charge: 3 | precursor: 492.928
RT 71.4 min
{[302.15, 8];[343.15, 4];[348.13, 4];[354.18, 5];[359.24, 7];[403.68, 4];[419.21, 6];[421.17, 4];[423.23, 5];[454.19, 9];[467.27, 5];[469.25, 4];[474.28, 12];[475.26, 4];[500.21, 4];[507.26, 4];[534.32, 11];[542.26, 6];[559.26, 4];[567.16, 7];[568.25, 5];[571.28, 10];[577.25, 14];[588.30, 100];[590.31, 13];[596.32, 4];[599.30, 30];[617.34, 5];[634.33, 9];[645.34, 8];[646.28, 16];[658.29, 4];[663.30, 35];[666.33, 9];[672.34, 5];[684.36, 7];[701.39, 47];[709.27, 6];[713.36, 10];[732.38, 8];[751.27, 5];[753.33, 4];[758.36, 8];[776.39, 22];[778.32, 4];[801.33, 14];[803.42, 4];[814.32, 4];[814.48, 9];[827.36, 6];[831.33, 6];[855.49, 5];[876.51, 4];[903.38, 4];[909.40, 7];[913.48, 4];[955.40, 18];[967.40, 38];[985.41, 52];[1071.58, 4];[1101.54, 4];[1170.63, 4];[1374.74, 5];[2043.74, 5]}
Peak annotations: y3 +IAR = 359.24; y4 +D = 474.28; y5 +N = 588.30; y6 +I = 701.39; y7 +L = 814.48; y9 +QE = 1071.58; b5 = 663.30; b6 +L = 776.39; y5-NH3 = 571.28; y6-NH3 = 684.36; b5-NH3 = 646.28; b6-H2O = 758.36; b9-NH3 = 1101.54; int(YQE) = 421.17
Candidate sequences:
#1 NKYQELINDIAR (0.99)
Modified residues: none
Chemical formula: C64H105N19O21
Cleavages seen: 6 of 11
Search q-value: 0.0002
Species: Homo sapiens
Observed mass: 1475.762 Da

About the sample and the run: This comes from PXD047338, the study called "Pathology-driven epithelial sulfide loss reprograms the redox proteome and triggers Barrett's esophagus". Sample from Homo sapiens. Sample conditions: material: esophageal biopsy. Enzyme used for proteolysis: trypsin. What were the spectra measured on? timsTOF Pro 2.